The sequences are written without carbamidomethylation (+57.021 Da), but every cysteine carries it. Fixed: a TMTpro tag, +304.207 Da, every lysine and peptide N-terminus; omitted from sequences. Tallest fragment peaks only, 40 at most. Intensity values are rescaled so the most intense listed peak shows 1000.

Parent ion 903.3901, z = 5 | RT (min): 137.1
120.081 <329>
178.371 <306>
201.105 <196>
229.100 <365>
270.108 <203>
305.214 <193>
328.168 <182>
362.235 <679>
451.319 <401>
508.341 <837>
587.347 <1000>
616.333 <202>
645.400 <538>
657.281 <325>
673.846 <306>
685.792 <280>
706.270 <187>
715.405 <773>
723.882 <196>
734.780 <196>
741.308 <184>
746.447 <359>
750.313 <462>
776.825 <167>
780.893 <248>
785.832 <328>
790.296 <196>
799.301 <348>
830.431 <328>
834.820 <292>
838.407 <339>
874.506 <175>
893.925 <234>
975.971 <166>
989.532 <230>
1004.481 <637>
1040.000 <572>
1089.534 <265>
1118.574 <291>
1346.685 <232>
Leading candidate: GPQQDS[Phospho]DS[Phospho]DDGEALGGNPMVAGFQDDVDIEDQTHGK (confidence 0.99)
Modifications: phosphorylation on S6 and phosphorylation on S8
Chemical formula: C168[13C]14H282N46[15N]4O77P2S
Backbone bonds with an ion: 19 of 35
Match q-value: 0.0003
Protein: Rab-like protein 6 (Rabl6, Q5U3K5)
Position in protein: 431-466
Stretches of unproven order: P2-Q3, S6-M19, F23-Q24, D26-V27
Fragment assignments:
120.081 <329> (Imm-F)
178.371 <306> (?)
201.105 <196> (int(PM-28))
229.100 <365> (int(PM))
270.108 <203> (?)
305.214 <193> (tag ion)
328.168 <182> (int(PMV))
362.235 <679> (b1)
451.319 <401> (y1)
508.341 <837> (y2)
587.347 <1000> (b3)
616.333 <202> (y8(2+))
645.400 <538> (y3)
657.281 <325> (?)
673.846 <306> (y9(2+))
685.792 <280> (?)
706.270 <187> (?)
715.405 <773> (b4)
723.882 <196> (?)
734.780 <196> (?)
741.308 <184> (?)
746.447 <359> (y4)
750.313 <462> (?)
776.825 <167> (?)
780.893 <248> (y11(2+))
785.832 <328> (?)
790.296 <196> (?)
799.301 <348> (?)
830.431 <328> (b5)
834.820 <292> (?)
838.407 <339> (y12(2+))
874.506 <175> (y5)
893.925 <234> (y13-17(2+))
975.971 <166> (y14(2+))
989.532 <230> (y6)
1004.481 <637> (y15(2+))
1040.000 <572> (y16(2+))
1089.534 <265> (y17(2+))
1118.574 <291> (y7)
1346.685 <232> (y9)

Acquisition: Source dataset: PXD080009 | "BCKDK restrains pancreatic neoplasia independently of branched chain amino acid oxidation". The sample under study is from Mus musculus. Recorded for this sample: material: pancreas tissue; extract: phosphopeptide enrichment (Fe-NTA). The proteins underwent trypsin digestion. Acquired on Orbitrap Fusion Lumos with HCD.